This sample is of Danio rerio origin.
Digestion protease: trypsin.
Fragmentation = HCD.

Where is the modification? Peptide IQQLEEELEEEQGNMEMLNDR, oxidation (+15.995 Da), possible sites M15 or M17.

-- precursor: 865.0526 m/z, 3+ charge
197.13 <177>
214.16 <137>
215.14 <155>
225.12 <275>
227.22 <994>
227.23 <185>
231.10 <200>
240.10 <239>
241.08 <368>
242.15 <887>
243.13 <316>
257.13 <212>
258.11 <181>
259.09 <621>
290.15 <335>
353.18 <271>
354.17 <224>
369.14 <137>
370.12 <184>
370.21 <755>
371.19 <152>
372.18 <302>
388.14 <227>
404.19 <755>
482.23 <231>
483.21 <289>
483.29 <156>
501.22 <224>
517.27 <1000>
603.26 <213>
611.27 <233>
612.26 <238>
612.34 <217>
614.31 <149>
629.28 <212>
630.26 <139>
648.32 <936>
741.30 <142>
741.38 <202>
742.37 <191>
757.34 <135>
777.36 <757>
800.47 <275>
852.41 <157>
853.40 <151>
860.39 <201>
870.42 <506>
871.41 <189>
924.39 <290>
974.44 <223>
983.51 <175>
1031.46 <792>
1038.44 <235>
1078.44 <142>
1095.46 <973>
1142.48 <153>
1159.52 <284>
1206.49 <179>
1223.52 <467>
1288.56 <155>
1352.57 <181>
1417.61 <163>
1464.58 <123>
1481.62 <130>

Ion evidence (y5 at 648.32 and y6 at 777.36) fits M15, not M17. Answer: M15 (IQQLEEELEEEQGNM[+15.9949]EMLNDR).

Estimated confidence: high, 99%
Identified fragments:
a2: 214.16
internal LE-28: 215.14
b2-17: 225.12
internal EE-28: 231.10
internal EQ-18: 240.10
internal EE-18: 241.08
b2: 242.15
internal LE: 243.13
internal QQ: 257.13
internal EQ: 258.11
internal EE: 259.09
y2: 290.15
b3-17: 353.18
internal LEE-18: 354.17
internal EEE-18: 370.12
b3: 370.21
internal QLE: 371.19
internal LEE: 372.18
internal EEE: 388.14
y3: 404.19
b4: 483.29
internal LEEE: 501.22
y4: 517.27
y10-18(2+): 603.26
y10(2+): 612.26
b5: 612.34
y5: 648.32
y12(2+): 741.30
b6: 741.38
y6: 777.36
b7-18: 852.41
b7-17: 853.40
y7-64: 860.39
b7: 870.42
y7: 924.39
y8-64: 974.44
b8: 983.51
y9-64: 1031.46
y8: 1038.44
y9-17: 1078.44
y9: 1095.46
y10-64: 1159.52
y10-17: 1206.49
y10: 1223.52
y11-64: 1288.56
y11: 1352.57
y12-64: 1417.61
y12-17: 1464.58
y12: 1481.62